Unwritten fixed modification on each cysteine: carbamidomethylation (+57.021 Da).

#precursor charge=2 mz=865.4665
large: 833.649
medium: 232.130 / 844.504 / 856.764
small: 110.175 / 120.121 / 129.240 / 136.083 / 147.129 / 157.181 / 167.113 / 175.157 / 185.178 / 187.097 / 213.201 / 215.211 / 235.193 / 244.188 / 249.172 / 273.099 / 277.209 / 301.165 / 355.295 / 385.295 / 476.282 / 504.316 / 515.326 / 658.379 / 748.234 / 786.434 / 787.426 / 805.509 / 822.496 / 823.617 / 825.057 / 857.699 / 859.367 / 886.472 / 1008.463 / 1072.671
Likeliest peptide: RLIM(+15.99)GLADGEVLVDGR
Assignment confidence: 60%
Ion assignments:
* 355.295 = a3
* 658.379 = y6
* 787.426 = y7
* 886.472 = b8

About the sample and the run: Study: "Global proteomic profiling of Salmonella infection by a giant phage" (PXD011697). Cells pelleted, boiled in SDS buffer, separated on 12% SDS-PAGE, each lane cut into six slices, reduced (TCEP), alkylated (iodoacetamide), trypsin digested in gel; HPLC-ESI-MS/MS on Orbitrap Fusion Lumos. Recorded for this sample: organism: Salmonella enterica serovar Typhimurium; material: cells; medium: M9CA medium with glucose. Enzyme used for proteolysis: trypsin. Instrument | Orbitrap Fusion Lumos.